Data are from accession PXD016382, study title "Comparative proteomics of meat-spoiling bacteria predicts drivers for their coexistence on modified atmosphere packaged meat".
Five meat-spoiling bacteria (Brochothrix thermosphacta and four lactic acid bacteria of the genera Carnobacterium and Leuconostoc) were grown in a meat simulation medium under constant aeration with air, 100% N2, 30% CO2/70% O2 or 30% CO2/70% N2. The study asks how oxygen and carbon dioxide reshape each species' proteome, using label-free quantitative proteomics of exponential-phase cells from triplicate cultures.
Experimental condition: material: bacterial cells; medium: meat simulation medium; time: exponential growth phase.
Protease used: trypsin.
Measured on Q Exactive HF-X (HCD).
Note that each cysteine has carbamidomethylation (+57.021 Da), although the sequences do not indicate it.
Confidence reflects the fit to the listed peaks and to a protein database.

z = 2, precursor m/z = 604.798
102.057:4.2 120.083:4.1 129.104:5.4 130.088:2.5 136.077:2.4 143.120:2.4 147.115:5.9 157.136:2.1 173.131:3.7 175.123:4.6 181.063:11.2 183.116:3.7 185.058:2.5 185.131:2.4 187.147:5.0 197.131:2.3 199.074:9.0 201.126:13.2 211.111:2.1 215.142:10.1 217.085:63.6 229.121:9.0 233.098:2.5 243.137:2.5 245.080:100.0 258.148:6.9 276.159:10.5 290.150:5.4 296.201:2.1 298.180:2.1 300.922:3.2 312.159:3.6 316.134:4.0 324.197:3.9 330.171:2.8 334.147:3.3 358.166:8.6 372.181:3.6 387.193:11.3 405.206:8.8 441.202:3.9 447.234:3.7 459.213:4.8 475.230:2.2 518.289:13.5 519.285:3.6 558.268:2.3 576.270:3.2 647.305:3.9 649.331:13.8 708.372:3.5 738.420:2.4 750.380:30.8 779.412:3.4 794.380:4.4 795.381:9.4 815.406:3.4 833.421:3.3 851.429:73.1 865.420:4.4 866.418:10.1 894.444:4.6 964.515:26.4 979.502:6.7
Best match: DEITTMLEEK
How sure: very high
Modified residues: none; Chemical formula: C50H85N11O21S; Observed mass: 1207.581 Da
Assignments: 102.06 -> imm E, 129.10 -> y1-H2O, 130.09 -> y1-NH3, 147.12 -> y1, 187.15 -> int IT-CO, 197.13 -> int IT-H2O, 215.14 -> int IT, 217.09 -> a2, 233.10 -> int TM, 243.14 -> int EI, 245.08 -> b2, 258.15 -> y2-H2O, 276.16 -> y2, 316.13 -> int TTM-H2O, 330.17 -> a3, 334.15 -> int TTM, 358.17 -> b3, 372.18 -> int LEE, 387.19 -> y3-H2O, 405.21 -> y3, 441.20 -> b4-H2O, 447.23 -> int ITTM, 459.21 -> b4, 475.23 -> int TMLE, 518.29 -> y4, 649.33 -> y5, 750.38 -> y6, 833.42 -> y7-H2O, 851.43 -> y7, 964.52 -> y8